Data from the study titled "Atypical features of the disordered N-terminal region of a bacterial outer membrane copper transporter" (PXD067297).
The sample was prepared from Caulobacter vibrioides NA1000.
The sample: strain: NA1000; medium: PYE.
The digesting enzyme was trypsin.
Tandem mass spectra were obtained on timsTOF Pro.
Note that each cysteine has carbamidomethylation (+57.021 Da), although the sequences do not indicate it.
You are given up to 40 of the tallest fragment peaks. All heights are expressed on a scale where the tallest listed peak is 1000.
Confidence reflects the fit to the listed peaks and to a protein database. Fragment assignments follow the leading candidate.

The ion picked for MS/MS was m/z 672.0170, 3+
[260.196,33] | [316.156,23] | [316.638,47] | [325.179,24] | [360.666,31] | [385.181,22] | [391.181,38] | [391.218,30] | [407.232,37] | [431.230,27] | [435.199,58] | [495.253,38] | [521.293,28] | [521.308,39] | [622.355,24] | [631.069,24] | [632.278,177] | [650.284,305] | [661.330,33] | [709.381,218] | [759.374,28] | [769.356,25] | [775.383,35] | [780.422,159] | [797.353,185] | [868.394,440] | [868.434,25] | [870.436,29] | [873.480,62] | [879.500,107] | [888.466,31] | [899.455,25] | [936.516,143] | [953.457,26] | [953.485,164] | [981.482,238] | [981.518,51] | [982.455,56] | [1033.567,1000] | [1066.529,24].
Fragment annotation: 260.196 is y2, 316.638 is b5-H2O^2, 435.199 is b3, 521.308 is y4, 622.355 is y5, 632.278 is b5-H2O, 650.284 is b5, 709.381 is y6, 780.422 is y7, 797.353 is b6, 868.394 is b7, 879.500 is y8, 936.516 is y9, 953.485 is a8, 981.482 is b8, 1033.567 is y10
Possible identities:
* RDYQSFAIPGVASTFNLK, 0.99
PTMs: none | Chemical formula: C92H140N24O27 | Calculated mass: 2013.0320 Da | Precursor mass error: -1.4 ppm | Intensity explained: 81% | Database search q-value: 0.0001 | Protein: TonB dependent receptor (CCNA_03615, A0A0H3CDK2) | Residues: 417-434 | Neutral mass: 2013.029 Da | Order not fixed by the main ion series: R1-Y3, Q4-S5, F15-N16, L17-K18